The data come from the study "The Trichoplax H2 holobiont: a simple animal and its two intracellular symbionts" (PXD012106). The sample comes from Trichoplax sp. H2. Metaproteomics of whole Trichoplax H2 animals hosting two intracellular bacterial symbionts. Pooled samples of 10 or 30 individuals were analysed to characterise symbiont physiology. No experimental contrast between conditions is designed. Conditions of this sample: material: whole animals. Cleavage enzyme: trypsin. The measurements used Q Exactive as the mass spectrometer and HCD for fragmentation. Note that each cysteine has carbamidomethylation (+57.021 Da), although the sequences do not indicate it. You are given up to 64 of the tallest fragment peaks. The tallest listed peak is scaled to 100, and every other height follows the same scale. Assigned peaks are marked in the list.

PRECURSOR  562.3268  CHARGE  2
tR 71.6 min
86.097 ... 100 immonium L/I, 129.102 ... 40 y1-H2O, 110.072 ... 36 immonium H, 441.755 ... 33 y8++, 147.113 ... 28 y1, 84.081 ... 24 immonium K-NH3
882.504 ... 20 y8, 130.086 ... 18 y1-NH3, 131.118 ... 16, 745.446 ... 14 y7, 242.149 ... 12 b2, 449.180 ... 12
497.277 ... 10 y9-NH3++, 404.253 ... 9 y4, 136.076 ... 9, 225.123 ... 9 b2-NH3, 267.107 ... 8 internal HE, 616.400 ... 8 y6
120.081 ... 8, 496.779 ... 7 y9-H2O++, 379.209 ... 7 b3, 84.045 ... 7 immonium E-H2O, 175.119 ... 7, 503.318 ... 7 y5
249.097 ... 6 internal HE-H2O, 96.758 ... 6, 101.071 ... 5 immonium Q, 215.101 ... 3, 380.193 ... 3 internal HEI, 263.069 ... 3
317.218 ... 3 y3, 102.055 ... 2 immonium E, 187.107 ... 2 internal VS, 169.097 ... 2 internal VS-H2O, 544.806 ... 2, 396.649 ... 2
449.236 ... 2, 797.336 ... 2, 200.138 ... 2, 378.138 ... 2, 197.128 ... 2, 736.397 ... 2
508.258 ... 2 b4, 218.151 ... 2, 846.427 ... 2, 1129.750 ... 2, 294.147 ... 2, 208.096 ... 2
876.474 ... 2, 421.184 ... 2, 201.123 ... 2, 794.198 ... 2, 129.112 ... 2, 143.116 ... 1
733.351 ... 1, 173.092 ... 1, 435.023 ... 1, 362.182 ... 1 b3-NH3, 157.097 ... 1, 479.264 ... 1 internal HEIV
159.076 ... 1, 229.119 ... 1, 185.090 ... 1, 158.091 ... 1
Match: IQHEIVSGLK 99%
Elemental formula: C50H86N14O15 | Calculated monoisotopic mass: 1122.6397 Da | Error: -0.6 ppm | Share of listed intensity explained: 80% | Bonds covered: 7 of 9 | Order not fixed by the main ion series: I1-Q2, G8-L9